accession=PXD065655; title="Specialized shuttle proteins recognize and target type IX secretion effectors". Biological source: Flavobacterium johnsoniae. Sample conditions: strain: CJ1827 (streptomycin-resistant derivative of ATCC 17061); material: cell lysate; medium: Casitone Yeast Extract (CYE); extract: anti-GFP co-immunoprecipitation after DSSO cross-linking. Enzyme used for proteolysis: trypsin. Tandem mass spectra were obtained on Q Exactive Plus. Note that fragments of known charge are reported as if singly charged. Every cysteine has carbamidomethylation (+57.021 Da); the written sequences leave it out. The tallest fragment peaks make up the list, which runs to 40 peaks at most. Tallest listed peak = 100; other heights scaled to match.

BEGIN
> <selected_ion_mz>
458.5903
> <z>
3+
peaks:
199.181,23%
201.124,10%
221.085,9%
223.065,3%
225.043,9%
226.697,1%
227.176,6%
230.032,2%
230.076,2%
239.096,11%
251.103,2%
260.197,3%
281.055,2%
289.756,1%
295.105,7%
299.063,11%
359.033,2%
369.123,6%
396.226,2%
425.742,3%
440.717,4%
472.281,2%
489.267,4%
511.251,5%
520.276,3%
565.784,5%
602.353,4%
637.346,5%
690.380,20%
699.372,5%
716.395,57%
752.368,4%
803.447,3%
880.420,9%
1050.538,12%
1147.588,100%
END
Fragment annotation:
637.346  y5
752.368  y6 +D
880.420  y7 +Q
440.717  y7^2
1050.538  y9 +GI
1147.588  y10 +P
227.176  b2 +LL
565.784  y10-NH3^2
199.181  a2
396.226  internal-PGIQ
511.251  internal-PGIQD
Peptide: LLPGIQDGYNRK [fairly high, 90%]
Modified residues: none
Chemical formula: C61H100N18O18
Calculated monoisotopic mass: 1372.7463 Da
Bonds covered: 5 of 11
Stretches of unproven order: G4-I5, G8-K12